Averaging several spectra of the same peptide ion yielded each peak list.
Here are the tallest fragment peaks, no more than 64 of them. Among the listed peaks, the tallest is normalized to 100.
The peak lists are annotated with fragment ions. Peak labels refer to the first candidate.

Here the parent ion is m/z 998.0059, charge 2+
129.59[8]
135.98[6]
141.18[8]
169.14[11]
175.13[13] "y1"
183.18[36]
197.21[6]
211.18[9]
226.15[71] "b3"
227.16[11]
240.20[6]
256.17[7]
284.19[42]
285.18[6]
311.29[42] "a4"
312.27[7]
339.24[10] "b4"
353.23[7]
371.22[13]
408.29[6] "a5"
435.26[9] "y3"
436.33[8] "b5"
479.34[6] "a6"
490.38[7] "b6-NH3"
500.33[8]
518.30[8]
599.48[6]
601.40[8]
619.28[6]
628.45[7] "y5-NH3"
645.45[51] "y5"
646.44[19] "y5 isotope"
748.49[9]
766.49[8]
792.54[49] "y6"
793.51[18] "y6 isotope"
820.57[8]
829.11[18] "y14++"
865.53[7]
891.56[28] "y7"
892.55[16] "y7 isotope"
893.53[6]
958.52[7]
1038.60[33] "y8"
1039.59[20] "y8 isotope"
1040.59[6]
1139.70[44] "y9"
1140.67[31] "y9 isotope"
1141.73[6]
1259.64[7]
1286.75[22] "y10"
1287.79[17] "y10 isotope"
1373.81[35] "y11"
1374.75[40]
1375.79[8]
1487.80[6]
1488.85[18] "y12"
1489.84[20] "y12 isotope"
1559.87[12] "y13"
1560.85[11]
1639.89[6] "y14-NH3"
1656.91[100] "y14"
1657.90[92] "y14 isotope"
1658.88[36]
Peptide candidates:
1) AGPLPADSFTFVFPIMER	almost certain
PTMs: none | Elemental formula: C94H139N21O25S | Explained intensity: 68%

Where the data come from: Species sampled: Zea mays. MS/MS fragmentation: HCD. Expect fragment mass errors of up to 0.5 m/z.